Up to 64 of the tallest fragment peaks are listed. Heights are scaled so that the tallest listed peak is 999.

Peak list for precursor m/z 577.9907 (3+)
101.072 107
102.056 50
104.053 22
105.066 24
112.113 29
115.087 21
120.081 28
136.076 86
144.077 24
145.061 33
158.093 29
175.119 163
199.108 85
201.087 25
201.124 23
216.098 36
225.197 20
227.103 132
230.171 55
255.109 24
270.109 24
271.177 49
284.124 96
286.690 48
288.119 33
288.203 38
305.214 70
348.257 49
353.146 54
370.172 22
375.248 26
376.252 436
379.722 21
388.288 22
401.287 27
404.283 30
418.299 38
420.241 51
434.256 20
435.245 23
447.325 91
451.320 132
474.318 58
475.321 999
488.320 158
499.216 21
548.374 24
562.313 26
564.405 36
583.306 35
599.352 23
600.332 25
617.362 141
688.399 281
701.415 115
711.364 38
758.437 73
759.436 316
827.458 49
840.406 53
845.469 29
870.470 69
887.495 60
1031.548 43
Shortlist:
* (tmtpro)-AVPEGSQAAESLLR, secure, 99%
Elemental formula: C68[13C]7H127N19[15N]2O25
Mass error: +0.9 ppm
Explained intensity: 79%
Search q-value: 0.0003
Protein match: Acetyl-coenzyme A carboxylase carboxyl transferase subunit beta, chloroplastic (accD, P56765)
Location: 443-456
Species: Arabidopsis thaliana
Assigned peaks: {"b2": 475.321, "b1": 376.252, "y7": 759.436, "y6": 688.399, "y1": 175.119, "y4": 488.320, "y5": 617.362, "int PE": 227.103, "b4": 701.415, "Q immonium": 101.072, "int PEG": 284.124, "a2": 447.325, "int PE-CO": 199.108, "b5": 758.437, "cleaved tag": 305.214, "y8-NH3": 870.470, "y8": 887.495, "E immonium": 102.056, "y2-NH3": 271.177, "b6-H2O": 827.458, "a1": 348.257, "y10": 1031.548, "y2": 288.203, "int SQ": 216.098, "int GS": 145.061, "int AES": 288.119, "y1-NH3": 158.093, "b6": 845.469, "y3": 401.287, "int AE": 201.087, "y5-NH3": 600.332, "int AES-H2O": 270.109, "y5-H2O": 599.352, "y8-H2O^2+": 435.245, "int SL": 201.124, "int PEGSQ": 499.216}

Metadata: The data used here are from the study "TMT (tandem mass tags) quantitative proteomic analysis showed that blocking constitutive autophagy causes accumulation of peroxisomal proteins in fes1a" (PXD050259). Sample from Arabidopsis thaliana. Sample details: material: seedlings; medium: MS solid medium. The proteins underwent trypsin digestion. Spectra were acquired by HCD fragmentation; the instrument was Q Exactive HF.